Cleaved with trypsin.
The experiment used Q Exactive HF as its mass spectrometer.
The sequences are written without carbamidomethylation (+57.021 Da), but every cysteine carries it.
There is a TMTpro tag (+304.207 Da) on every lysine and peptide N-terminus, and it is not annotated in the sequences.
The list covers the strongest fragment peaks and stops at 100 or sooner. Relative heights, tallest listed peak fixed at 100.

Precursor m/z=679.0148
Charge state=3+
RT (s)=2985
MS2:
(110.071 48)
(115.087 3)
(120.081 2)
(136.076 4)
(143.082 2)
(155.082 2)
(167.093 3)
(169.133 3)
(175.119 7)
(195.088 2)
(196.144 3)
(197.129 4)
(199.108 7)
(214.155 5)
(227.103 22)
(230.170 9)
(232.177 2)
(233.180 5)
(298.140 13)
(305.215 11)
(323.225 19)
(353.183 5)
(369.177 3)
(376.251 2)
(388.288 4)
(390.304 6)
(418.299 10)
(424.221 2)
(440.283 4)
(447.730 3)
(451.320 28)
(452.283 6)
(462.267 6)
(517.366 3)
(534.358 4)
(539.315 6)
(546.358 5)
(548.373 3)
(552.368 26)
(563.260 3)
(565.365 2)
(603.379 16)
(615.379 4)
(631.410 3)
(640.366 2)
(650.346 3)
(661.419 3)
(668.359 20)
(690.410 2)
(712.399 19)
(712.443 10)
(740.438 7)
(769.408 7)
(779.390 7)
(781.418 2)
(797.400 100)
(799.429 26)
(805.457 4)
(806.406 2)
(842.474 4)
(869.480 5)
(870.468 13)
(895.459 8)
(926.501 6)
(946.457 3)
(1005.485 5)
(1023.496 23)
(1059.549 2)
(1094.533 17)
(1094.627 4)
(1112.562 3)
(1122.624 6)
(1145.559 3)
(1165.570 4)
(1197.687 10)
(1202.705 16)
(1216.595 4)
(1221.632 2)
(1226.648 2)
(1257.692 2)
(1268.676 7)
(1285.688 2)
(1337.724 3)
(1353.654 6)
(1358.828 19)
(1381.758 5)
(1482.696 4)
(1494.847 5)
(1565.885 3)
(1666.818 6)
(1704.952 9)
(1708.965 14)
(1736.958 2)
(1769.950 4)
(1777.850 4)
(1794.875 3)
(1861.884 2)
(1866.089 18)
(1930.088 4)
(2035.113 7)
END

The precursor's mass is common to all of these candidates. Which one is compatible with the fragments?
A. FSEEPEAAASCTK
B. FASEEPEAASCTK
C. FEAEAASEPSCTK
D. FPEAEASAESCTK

Answer: A, FSEEPEAAASCTK. Matching the b and y ions to the spectrum gives 12 for A, 8 for B, 7 for C and 5 for D.

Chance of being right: 0.99
Annotated peaks: 451.320 is y1; 552.368 is y2; 712.399 is y3; 799.429 is y4; 870.468 is y5; 452.283 is b1; 539.315 is b2; 668.359 is b3; 797.400 is b4; 1023.496 is b6; 1094.533 is b7; 1165.570 is b8; 534.358 is y2-18; 781.418 is y4-18; 650.346 is b3-18; 779.390 is b4-18; 1005.485 is b6-18; 640.366 is a3; 769.408 is a4; 298.140 is int. PEA; 369.177 is int. PEAA; 120.081 is imm. F; 305.215 is tag ion